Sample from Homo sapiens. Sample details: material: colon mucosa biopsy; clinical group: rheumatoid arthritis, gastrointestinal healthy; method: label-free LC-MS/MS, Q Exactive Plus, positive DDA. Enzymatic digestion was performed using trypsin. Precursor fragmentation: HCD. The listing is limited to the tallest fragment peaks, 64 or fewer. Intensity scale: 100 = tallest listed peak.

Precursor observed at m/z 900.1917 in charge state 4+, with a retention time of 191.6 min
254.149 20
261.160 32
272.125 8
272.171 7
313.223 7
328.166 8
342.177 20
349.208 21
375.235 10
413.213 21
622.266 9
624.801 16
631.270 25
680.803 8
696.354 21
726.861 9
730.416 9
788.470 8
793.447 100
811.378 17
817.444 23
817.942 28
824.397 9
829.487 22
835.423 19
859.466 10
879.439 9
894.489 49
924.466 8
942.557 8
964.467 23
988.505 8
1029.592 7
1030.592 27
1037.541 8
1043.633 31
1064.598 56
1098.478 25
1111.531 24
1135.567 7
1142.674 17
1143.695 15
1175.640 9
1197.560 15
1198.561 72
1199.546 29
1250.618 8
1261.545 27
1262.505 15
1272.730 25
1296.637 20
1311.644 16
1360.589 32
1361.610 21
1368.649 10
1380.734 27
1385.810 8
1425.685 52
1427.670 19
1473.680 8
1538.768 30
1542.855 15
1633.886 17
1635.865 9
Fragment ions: 793.45 is y7 | 1064.60 is y10 | 894.49 is y8 | 1360.59 is b11 | 817.94 is y16++ isotope | 1261.55 is b10 | 1380.73 is y13 | 1098.48 is b9 | 631.27 is b10++ | 817.44 is y16++ | 349.21 is y3 | 254.15 is int(PGV) | 1633.89 is y16 | 1175.64 is y11-NH3 | 824.40 is b7 | 622.27 is b10-H2O++ | 680.80 is b11++ | 1473.68 is b12
Peptide candidates:
1. KFDFQGTC[+57.0215]NYVLATTGC[+57.0215]PGVSTQGLTPFTVTTK picked at isotope +1 (confidence 0.90)
Modifications: carbamidomethylation on C8 and carbamidomethylation on C17; Chemical formula: C159H246N40O51S2; Matched intensity: 38%; Cleavages seen: 11 of 32; From protein: IgGFc-binding protein (FCGBP, Q9Y6R7); Taxon: Homo sapiens; Measured neutral mass: 3596.738 Da (M+1 peak)